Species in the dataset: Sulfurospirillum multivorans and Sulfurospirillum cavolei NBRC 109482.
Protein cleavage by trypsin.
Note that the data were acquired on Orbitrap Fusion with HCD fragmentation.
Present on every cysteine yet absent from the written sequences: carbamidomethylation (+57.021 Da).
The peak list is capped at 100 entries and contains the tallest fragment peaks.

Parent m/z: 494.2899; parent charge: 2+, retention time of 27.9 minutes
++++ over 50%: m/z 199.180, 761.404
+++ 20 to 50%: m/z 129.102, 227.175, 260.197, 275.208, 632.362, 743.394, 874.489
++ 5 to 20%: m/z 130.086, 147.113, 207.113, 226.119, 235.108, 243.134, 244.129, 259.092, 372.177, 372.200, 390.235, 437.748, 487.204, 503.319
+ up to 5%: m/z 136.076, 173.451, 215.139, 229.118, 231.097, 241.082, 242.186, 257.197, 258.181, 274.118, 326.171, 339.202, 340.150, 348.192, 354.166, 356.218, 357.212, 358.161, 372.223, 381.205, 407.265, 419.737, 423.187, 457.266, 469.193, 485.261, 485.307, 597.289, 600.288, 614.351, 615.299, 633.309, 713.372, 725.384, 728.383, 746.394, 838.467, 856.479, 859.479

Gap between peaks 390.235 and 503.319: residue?
The observed gap, 113.084, agrees with the residue mass of leucine or isoleucine (L/I), 113.084.

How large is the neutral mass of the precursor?
The neutral mass is 986.565 Da, from (m/z − 1.00728) × 2.

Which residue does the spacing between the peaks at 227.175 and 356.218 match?
The distance between the peaks is 129.043, which fits the residue mass of glutamate (E), 129.043.

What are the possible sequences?
LLEELDKK (confidence 99%)

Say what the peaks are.
147.113 y1 +K, 275.208 y2 +K, 390.235 y3 +D, 503.319 y4 +L, 632.362 y5 +E, 761.404 y6 +E, 381.205 y6++, 874.489 y7 +L, 437.748 y7++, 227.175 b2 +LL, 356.218 b3 +E, 485.261 b4 +E, 713.372 b6 +LD, 129.102 y1-H2O, 130.086 y1-NH3, 257.197 y2-H2O, 258.181 y2-NH3, 372.223 y3-H2O, 485.307 y4-H2O, 614.351 y5-H2O, 743.394 y6-H2O, 372.200 y6-H2O++, 856.479 y7-H2O, 199.180 a2, 457.266 a4, 215.139 internal LE-CO, 229.118 internal LD, 231.097 internal EE-CO, 241.082 internal EE-H2O, 243.134 internal LE, 244.129 internal DK, 259.092 internal EE, 340.150 internal ELD-H2O, 354.166 internal LEE-H2O, 357.212 internal LDK, 358.161 internal ELD, 372.177 internal LEE, 487.204 internal EELD

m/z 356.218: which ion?
m/z 356.218 corresponds to b3, i.e. the first 3 residues (LLE), charge 1+.

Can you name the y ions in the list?
y1, y2, y3, y4, y5, y6 and y7.

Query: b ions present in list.
b2, b3, b4 and b6.